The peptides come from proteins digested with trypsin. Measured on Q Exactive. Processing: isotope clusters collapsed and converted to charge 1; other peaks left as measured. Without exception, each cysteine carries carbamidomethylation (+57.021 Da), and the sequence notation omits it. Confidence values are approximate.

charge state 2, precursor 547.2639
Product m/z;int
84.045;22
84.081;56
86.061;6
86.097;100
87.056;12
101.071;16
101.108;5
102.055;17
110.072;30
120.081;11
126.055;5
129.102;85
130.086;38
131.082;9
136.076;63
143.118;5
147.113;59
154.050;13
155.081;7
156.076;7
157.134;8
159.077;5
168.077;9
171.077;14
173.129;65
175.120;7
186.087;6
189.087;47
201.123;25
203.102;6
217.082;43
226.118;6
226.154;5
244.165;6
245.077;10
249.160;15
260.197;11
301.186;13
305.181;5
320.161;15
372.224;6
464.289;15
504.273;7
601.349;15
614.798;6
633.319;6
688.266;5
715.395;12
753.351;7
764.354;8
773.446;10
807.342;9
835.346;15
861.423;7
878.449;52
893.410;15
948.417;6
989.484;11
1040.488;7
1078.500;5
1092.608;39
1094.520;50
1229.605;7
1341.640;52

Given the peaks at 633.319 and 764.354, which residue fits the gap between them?
For a gap of 131.035, the match is methionine (M), with residue mass 131.040.

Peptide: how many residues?
10 residues.

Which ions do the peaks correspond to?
{"y1": 147.113, "y3": 305.181, "y5": 504.273, "y6": 633.319, "y7": 764.354, "y8": 893.410, "b2": 201.123, "y1-H2O": 129.102, "y1-NH3": 130.086, "a2": 173.129, "imm E-H2O": 84.045, "imm K-NH3": 84.081, "imm L/I": 86.097, "imm Q": 101.071, "imm K": 101.108, "imm E": 102.055}

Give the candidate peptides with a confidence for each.
SLEMEAQASK - 99%